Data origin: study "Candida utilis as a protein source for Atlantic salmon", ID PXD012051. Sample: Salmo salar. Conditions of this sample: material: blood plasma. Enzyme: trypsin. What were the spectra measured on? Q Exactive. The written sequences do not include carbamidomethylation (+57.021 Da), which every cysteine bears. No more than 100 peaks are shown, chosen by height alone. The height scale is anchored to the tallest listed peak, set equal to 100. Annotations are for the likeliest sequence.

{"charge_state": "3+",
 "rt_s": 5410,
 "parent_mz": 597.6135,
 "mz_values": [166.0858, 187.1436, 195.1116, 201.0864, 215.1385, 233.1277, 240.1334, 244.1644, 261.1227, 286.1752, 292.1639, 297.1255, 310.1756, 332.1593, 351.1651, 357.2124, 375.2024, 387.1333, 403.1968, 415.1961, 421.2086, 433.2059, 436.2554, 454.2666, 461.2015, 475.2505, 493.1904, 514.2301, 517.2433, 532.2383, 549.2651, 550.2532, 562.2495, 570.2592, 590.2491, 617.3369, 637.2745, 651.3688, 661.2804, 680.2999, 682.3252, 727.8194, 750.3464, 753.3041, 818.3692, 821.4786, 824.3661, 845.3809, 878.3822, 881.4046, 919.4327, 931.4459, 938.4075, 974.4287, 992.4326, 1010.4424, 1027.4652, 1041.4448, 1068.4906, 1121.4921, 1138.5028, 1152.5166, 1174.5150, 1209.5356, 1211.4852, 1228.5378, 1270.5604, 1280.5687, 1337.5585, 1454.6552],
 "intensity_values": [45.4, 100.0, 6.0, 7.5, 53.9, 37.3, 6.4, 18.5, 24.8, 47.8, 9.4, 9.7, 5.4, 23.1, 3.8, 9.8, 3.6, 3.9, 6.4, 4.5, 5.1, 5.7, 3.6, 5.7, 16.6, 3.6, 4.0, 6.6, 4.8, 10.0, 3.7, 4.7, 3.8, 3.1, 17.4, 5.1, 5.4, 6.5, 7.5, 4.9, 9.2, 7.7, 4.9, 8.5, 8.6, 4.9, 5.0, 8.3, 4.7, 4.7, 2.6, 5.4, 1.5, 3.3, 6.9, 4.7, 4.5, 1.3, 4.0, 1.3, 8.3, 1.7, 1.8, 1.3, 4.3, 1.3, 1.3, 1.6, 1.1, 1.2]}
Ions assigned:
| m/z | ion |
|---|---|
| 187.1436 | a2 |
| 215.1385 | b2 |
| 286.1752 | b3 |
| 166.0858 | y1 |
| 233.1277 | int PY-CO |
| 261.1227 | int PY |
| 332.1593 | int APY |
| 461.2015 | int PYAE |
| 357.2124 | b4 |
| 297.1255 | y2 |
| 292.1639 | int YK |
| 682.3252 | y5 |
| 753.3041 | int PYAEEY |
| 845.3809 | y6 |
| 201.0864 | int AE |
| 240.1334 | int AAP |
| 403.1968 | int AAPY |
| 454.2666 | b5 |
| 617.3369 | b6 |
| 421.2086 | int EYK |
| 517.2433 | int KEQM |
| 550.2532 | int EEYK |
| 493.1904 | int YAEE |
| 549.2651 | int YKEQ |
| 436.2554 | b5-H2O |
| 974.4287 | y7 |
| 1174.5150 | y9 |
| 1337.5585 | y10 |
Peptide matches: {"TLAAPYAEEYKEQMF": "99%"}
Monoisotopic mass: 1789.8233 Da; Intensity explained: 69%; Cleavages seen: 10 of 14; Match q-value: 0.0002; Termini: one end was not made by the enzyme; Order taken from the database: T1-L2, A7-E8, K11-Q13